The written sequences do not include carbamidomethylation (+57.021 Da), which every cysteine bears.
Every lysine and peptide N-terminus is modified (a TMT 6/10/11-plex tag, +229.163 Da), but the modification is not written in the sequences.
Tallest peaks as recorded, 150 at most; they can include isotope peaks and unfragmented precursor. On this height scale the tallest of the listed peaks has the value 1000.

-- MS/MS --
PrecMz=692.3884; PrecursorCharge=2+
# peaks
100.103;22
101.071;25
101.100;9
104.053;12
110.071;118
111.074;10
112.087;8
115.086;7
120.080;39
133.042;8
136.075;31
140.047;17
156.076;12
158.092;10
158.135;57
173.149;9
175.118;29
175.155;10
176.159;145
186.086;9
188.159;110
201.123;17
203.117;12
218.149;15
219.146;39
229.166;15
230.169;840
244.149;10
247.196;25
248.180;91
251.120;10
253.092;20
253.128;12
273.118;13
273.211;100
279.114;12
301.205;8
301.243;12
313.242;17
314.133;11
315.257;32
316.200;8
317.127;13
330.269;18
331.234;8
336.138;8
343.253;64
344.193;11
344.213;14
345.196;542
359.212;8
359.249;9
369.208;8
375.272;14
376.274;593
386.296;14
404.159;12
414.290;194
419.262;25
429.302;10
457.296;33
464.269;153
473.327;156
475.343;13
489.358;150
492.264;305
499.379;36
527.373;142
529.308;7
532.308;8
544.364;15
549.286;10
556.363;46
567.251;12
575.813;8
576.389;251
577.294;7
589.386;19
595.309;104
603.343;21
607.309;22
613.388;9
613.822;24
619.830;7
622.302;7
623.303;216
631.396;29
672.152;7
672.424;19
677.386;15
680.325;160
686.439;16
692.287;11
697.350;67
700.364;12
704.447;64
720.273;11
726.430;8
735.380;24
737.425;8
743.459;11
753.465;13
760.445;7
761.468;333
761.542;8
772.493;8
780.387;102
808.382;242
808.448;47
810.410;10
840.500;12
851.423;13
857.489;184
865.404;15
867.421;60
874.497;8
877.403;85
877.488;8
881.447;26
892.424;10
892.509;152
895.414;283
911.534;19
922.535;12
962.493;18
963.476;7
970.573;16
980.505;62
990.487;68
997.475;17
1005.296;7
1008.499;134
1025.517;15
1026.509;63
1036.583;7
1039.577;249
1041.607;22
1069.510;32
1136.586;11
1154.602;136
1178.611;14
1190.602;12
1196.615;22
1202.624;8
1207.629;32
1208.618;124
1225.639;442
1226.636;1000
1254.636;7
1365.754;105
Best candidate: DFMGQSIK
Certainty: 0.99
Modifications: only the fixed ones
Formula: C56[13C]8H104N12[15N]2O17S
Calculated mass: 1382.7634 Da
Intensity explained: 53%
Cleavages seen: 7 of 7
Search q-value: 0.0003
Protein match: Uncharacterized protein (NEMVEDRAFT_v1g237806, A7RF99)
Location: 292-299
Organism: Nematostella vectensis
Measured neutral mass: 1382.762 Da
Stretches of unproven order: none
Peak annotations:
Imm-Q: 101.071
Imm-M: 104.053
Imm-F: 120.080
internal GQ-CO: 158.092
internal GQ: 186.086
internal SI: 201.123
whole tag: 230.169
internal FM-CO: 251.120
internal GQS: 273.118
internal FM: 279.114
internal MGQ: 317.127
internal FMG: 336.138
y4-NH3++: 344.213
b1+: 345.196
y1-NH3+: 359.249
y1+: 376.274
internal MGQS: 404.159
a2+: 464.269
y2+: 489.358
b2+: 492.264
y3+: 576.389
a3+: 595.309
b3+: 623.303
b4+: 680.325
y4-H2O+: 686.439
y4+: 704.447
y5-H2O+: 743.459
y5+: 761.468
a5+: 780.387
b5+: 808.382
a6+: 867.421
y6-H2O+: 874.497
b6-H2O+: 877.403
y6+: 892.509
b6+: 895.414
a7+: 980.505
b7-H2O+: 990.487
b7+: 1008.499
y7+: 1039.577

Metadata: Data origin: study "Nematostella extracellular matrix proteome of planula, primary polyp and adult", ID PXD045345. This one is from Nematostella vectensis. Sample conditions: material: decellularized mesoglea (extracellular matrix). The digesting enzyme was trypsin. The instrument used was Q Exactive.